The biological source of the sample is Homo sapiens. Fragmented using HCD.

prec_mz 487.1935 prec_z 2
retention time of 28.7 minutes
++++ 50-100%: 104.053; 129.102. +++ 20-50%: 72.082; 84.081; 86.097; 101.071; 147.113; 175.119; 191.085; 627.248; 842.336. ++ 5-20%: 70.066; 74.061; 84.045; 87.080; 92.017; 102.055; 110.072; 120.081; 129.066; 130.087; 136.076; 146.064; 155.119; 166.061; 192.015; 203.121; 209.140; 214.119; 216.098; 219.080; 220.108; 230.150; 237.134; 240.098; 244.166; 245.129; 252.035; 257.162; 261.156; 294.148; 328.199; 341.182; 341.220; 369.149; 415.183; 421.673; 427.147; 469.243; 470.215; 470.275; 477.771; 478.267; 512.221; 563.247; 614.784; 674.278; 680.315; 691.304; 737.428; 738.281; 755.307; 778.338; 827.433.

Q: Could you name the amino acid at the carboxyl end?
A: Lysine, K.

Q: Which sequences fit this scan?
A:
#1 MSQDSMM(ox)K | high
#2 MSQDSM(ox)MK | very low

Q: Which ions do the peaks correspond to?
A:
ion	m/z
imm(M)	104.053
y1-18	129.102
imm(K-17)	84.081
y7	842.336
y1	147.113
a2	191.085
imm(Q)	101.071
y5	627.248
y7-64	778.338
b2	219.080
y6	755.307
imm(Q-17)	84.045
y2-64	230.150
y1-17	130.087
y6-17	738.281
y4	512.221
y5-64	563.247
y2	294.148
y6-64	691.304
y6-18^2+	369.149
y7^2+	421.673

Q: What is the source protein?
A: Disabled homolog 2 (DAB2, P98082), residues 68 to 75.

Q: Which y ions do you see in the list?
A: y1, y2, y4, y5, y6 and y7.